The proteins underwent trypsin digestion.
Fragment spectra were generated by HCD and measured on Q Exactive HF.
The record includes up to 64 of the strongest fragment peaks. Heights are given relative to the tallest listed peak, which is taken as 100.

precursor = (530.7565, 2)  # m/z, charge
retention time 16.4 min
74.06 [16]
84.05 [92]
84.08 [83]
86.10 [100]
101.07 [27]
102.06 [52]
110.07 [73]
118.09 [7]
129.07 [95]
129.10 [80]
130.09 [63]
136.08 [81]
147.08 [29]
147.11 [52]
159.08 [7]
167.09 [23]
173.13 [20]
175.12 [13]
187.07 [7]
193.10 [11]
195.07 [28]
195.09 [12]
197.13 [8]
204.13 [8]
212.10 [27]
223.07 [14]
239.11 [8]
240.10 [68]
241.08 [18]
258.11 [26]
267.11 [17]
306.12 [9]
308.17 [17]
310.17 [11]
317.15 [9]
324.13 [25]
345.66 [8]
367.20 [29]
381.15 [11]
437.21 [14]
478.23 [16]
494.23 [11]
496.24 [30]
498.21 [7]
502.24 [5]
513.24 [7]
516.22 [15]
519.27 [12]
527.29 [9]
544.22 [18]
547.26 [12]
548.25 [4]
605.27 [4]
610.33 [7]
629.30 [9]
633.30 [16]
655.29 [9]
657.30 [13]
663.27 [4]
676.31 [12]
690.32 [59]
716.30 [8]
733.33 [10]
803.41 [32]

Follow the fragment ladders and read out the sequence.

With m/z 530.7565 and charge 2+, the precursor has a neutral mass of 1059.498 Da.

We read the y series from the C-terminus, starting from water plus a proton (19.018):
y1 147.11: +128.09 = K
y2 310.17: +163.06 = Y
y3 367.20: +57.03 = G
y4 496.24: +129.04 = E
y5 633.30: +137.06 = H
y6 690.32: +57.02 = G
y7 803.41: +113.09 = L/I
Subtract the last y ion from the whole peptide (MH+): 257.10 = a gap (could be E + Q, in either order)

Reading, N- to C-terminus: [gap 257.10]LGHEGYK (unresolved stretches are given as masses). Read L as L or I.

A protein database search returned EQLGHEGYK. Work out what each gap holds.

257.10 Da is EQ, whose residues add up to 257.101.
Peptide mass: 1059.499 Da (calculated).

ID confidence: 0.99
Assignments: [(84.05, "imm. E-H2O"), (84.08, "imm. K-NH3"), (86.10, "imm. L/I"), (101.07, "imm. Q"), (102.06, "a1"), (110.07, "imm. H"), (129.10, "y1-H2O"), (130.09, "y1-NH3"), (136.08, "imm. Y"), (147.11, "y1"), (159.08, "EG-CO internal"), (167.09, "GH-CO internal"), (187.07, "EG internal"), (195.09, "GH internal"), (239.11, "HE-CO internal"), (240.10, "b2-H2O"), (241.08, "b2-NH3"), (258.11, "b2"), (267.11, "HE internal"), (306.12, "GHE-H2O internal"), (308.17, "LGH internal"), (310.17, "y2"), (317.15, "y5²⁺"), (324.13, "GHE internal"), (345.66, "y6²⁺"), (367.20, "y3"), (381.15, "GHEG internal"), (437.21, "LGHE internal"), (478.23, "y4-H2O"), (496.24, "y4"), (547.26, "b5-H2O"), (548.25, "b5-NH3"), (633.30, "y5"), (676.31, "b6-H2O"), (690.32, "y6"), (733.33, "b7-H2O"), (803.41, "y7")]